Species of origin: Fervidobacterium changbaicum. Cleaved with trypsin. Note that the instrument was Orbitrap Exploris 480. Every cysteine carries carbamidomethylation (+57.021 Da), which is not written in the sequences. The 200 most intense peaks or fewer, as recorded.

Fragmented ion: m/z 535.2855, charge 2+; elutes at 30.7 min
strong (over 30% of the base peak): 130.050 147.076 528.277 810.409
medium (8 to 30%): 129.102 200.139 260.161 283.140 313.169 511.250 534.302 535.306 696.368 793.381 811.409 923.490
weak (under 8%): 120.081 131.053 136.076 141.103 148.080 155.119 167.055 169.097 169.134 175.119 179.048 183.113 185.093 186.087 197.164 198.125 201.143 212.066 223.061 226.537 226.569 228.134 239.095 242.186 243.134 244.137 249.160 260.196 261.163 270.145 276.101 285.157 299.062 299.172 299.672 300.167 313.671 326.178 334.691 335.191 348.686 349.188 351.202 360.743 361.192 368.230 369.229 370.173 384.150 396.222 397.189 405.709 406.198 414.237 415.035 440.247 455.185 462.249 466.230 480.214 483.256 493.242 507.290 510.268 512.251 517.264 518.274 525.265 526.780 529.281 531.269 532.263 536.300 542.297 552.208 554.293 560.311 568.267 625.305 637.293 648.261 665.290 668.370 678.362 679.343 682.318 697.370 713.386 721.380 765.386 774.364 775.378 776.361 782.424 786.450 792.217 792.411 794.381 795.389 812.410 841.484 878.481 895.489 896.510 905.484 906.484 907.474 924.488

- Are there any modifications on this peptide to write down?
  Negative.

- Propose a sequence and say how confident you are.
  KLGDNPANIQ
Est. probability: 99%
Other candidates: n/a

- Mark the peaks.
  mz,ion
147.076,y1
130.050,y1-NH3
810.409,b8
528.277,b5
260.161,y2
696.368,b7
811.409,b8 iso1
793.381,b8-NH3
923.490,b9
283.140,internal NPA
313.169,b6++
511.250,b5-NH3
200.139,internal NI-CO
348.686,b7++
794.381,b8-NH3 iso1
529.281,b5 iso1
924.488,b9 iso1
299.172,internal ANI
697.370,b7 iso1
396.222,b4-H2O
414.237,b4
148.080,y1 iso1
812.410,b8 iso2
349.188,b7++ iso1
679.343,b7-NH3
228.134,internal NI
243.134,y2-NH3
525.265,y5-NH3
169.097,internal PA
668.370,a7
313.671,b6++ iso1
512.251,b5-NH3 iso1
795.389,b8-NH3 iso2
261.163,y2 iso1
131.053,y1-NH3 iso1
186.087,internal AN
510.268,b5-H2O
542.297,y5
242.186,b2
905.484,b9-H2O
405.709,b8++
201.143,internal NI-CO iso1
678.362,b7-H2O
462.249,b9++
384.150,internal GDNP
141.103,internal PA-CO
244.137,y2-NH3 iso1

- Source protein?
  Rubrerythrin (CBS1_00155, A0ABX5QPG5), residues 62 to 71.

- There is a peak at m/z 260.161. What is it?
  Peak m/z 260.161 -> y2: the last 2 residues (IQ), charge 1+.

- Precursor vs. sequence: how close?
  From the calculated m/z, 535.2855, an error of +0.1 ppm follows.